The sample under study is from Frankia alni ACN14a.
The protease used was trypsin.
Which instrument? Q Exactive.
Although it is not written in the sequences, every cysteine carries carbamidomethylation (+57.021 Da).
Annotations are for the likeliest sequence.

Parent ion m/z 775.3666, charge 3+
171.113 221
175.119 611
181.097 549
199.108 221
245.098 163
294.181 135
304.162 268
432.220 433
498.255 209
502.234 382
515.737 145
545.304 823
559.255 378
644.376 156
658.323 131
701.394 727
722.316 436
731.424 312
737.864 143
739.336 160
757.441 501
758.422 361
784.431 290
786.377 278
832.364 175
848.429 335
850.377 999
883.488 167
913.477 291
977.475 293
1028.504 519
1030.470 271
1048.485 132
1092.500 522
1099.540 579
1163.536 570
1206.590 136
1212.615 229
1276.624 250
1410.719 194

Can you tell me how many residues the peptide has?
Peptide length = 21 residues.

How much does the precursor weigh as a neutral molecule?
(m/z − 1.00728) × 3 = 2323.078 Da.

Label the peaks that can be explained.
175.119	y1
304.162	y2
432.220	y3
545.304	y4
644.376	y5
701.394	y6
848.429	y7
977.475	y8
1092.500	y9
1163.536	y10
1276.624	y11
737.864	y13++
245.098	b2
502.234	b5
559.255	b6
722.316	b7
850.377	b8
1048.485	b10
784.431	y7-CH4SO
913.477	y8-CH4SO
1028.504	y9-CH4SO
1099.540	y10-CH4SO
1410.719	y13-CH4SO
181.097	b2-CH4SO
658.323	b7-CH4SO
786.377	b8-CH4SO
832.364	b8-H2O
1030.470	b10-H2O
171.113	int(AV)
199.108	int(PT)
498.255	int(PTLAD)

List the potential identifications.
M(ox)PSAVGYQPTLADEM(ox)GVLQER
Probability: 0.99

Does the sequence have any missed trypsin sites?
Missed cleavages: none.